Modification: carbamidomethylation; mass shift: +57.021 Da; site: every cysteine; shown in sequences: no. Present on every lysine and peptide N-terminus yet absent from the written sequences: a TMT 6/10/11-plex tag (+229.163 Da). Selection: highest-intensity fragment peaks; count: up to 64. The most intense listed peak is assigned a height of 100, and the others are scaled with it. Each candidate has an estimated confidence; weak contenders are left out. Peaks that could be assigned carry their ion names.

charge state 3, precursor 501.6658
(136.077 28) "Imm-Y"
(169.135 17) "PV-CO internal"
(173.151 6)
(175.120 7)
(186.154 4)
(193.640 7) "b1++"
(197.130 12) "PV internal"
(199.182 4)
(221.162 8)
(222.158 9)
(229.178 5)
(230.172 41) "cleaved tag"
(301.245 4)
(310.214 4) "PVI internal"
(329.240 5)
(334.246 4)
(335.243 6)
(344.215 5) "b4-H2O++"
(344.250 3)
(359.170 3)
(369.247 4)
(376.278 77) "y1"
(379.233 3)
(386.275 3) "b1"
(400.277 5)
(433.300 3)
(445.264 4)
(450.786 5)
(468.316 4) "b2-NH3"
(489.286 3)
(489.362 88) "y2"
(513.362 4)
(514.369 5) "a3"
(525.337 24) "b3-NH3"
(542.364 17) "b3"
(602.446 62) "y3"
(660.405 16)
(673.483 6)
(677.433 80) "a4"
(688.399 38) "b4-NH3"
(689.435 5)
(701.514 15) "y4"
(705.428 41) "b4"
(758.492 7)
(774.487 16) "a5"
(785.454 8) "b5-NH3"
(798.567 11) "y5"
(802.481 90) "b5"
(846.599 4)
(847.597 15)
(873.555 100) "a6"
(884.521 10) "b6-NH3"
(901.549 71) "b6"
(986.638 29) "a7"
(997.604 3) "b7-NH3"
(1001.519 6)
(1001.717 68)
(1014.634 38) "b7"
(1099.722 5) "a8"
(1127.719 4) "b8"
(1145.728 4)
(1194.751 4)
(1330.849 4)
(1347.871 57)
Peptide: RVGYPVIIK - 99%
PTMs: only the fixed ones; Theoretical neutral mass: 1501.9750 Da; Error: +0.4 ppm; Bonds covered: 7 of 8; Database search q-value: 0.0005; Source protein: Biotin carboxylase (accC2, Q0K6X4); Taxon: Cupriavidus necator; Order not shown by the fragments: V2-G3

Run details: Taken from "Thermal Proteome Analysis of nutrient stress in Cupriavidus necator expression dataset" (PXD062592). Taxonomy: Cupriavidus necator H16. Recorded for this sample: strain: H16; material: cells. Protein digestion was performed with trypsin. The data come from Q Exactive. Where isotope peaks gave a fragment's charge, it was converted to its singly charged m/z.